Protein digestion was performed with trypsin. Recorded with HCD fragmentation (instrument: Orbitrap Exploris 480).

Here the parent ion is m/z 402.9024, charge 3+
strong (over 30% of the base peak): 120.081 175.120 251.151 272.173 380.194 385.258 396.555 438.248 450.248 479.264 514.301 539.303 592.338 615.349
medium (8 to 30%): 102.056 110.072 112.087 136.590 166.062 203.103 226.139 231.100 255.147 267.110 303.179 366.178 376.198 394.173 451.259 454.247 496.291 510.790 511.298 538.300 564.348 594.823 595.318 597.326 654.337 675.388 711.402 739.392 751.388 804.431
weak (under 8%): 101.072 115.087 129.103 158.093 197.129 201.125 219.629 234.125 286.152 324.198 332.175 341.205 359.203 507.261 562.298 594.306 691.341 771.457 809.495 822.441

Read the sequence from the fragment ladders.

Precursor m/z 402.9024 at 3+ works out to 1205.685 Da neutral mass.

With water plus a proton (19.018) as the starting point, the y ladder from the C-terminus reads:
y1 175.120: +156.102 = R
y2 272.173: +97.053 = P
y3 385.258: +113.085 = L/I
y4 514.301: +129.043 = E
y5 615.349: +101.048 = T
From the final y ion to the whole peptide (MH+): 591.34 = residues not identified by this step

In the b series, reading runs from the N-terminus and begins at a proton (1.007):
b2 251.151: +250.144 = a gap (could be H + L/I, in either order)
b3 380.194: +129.043 = E
b4 479.264: +99.070 = V
b(n) 822.441: +343.177 = residues not identified by this step
From the final b ion to the whole peptide (MH+ minus water): 366.24 = residues not identified by this step

Across the two ladders, b 479.264 to the complement of y 615.349: 113.09 = L/I

So far the sequence reads {250.144}EVLTELPR, with masses in place of the unread parts. Each L may be isoleucine.

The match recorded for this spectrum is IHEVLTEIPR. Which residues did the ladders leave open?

IH accounts for the 250.144 gap (calc. 250.143).
Its calculated mass is 1205.677 Da, and the precursor gives 1205.685.

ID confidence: secure
Fragment matches: 102.056 is imm E | 110.072 is imm H | 112.087 is imm R-NH3 | 136.590 is y2^2 | 158.093 is y1-NH3 | 175.120 is y1 | 203.103 is int. TE-CO | 231.100 is int. TE | 251.151 is b2 | 255.147 is y2-NH3 | 267.110 is int. HE | 272.173 is y2 | 366.178 is int. HEV | 380.194 is b3 | 385.258 is y3 | 479.264 is b4 | 496.291 is y4-H2O | 514.301 is y4 | 538.300 is y9-H2O^2 | 615.349 is y5 | 675.388 is b6-H2O | 711.402 is y6-NH3 | 804.431 is b7-H2O | 809.495 is y7-H2O | 822.441 is b7